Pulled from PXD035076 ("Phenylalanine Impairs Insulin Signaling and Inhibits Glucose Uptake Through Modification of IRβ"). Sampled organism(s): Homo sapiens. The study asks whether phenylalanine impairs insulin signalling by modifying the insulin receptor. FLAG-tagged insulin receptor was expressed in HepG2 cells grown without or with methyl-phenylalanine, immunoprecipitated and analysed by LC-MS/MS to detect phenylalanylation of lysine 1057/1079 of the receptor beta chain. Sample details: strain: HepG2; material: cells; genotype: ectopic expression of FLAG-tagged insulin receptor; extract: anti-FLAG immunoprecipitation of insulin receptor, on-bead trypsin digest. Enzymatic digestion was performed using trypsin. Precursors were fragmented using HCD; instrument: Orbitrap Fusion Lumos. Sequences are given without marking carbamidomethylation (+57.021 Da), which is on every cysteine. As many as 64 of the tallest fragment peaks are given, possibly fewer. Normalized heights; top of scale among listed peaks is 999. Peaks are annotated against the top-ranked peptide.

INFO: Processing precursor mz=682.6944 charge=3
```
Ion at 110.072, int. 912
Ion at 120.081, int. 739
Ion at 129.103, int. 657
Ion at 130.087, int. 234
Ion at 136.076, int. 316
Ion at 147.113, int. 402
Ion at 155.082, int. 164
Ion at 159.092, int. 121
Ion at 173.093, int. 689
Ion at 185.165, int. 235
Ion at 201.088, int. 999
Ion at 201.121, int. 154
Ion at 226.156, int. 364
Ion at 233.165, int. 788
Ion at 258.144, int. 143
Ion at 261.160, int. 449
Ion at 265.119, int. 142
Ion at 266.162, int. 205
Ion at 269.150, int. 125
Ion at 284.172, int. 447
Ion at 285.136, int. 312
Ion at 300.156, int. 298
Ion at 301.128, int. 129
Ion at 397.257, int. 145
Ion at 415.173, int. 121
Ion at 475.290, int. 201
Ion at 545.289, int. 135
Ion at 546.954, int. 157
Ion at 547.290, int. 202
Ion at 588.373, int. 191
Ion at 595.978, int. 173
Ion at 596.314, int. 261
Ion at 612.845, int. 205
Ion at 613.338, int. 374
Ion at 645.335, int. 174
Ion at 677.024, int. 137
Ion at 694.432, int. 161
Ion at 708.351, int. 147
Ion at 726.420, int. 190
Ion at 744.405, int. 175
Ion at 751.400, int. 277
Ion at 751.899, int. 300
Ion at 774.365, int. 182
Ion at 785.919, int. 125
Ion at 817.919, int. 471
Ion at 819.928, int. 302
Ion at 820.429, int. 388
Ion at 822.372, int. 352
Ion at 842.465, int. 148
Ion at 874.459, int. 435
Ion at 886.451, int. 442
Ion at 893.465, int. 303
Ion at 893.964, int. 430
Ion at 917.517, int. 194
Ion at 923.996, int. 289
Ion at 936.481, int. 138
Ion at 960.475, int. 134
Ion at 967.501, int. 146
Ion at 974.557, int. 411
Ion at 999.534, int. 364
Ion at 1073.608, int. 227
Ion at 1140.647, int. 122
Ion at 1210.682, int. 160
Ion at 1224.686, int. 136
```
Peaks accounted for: {"immonium H": 110.072, "immonium F": 120.081, "y1-H2O": 129.103, "y1-NH3": 130.087, "immonium Y": 136.076, "y1": 147.113, "internal PK": 226.156, "a2": 233.165, "b2": 261.160, "y2-H2O": 266.162, "y2": 284.172, "internal FH": 285.136, "y3": 397.257, "internal HYN": 415.173, "b4": 545.289, "y13 3+": 546.954, "y13 3+ isotope": 547.290, "y14 3+": 595.978, "y5-NH3": 596.314, "y10 2+": 612.845, "y5": 613.338, "p-NH3 3+": 677.024, "b5": 708.351, "y6": 726.420, "y12 2+": 751.400, "y12 2+ isotope": 751.899, "y13 2+": 819.928, "y13 2+ isotope": 820.429, "y7": 886.451, "y14 2+": 893.465, "y14 2+ isotope": 893.964, "y8": 999.534, "y10": 1224.686}
Top hit: LFFHYNPKLCLSEIHK [very high]
Molecular formula: C97H144N24O23S
Calculated monoisotopic mass: 2045.0557 Da
Matched intensity: 59%
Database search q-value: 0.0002
Protein: Insulin receptor (INSR, P06213)
Protein positions: 453-468
Protein's organism: Homo sapiens
Precursor neutral mass: 2045.061 Da
Order not fixed by the main ion series: L1-F2, P7-K8, S12-E13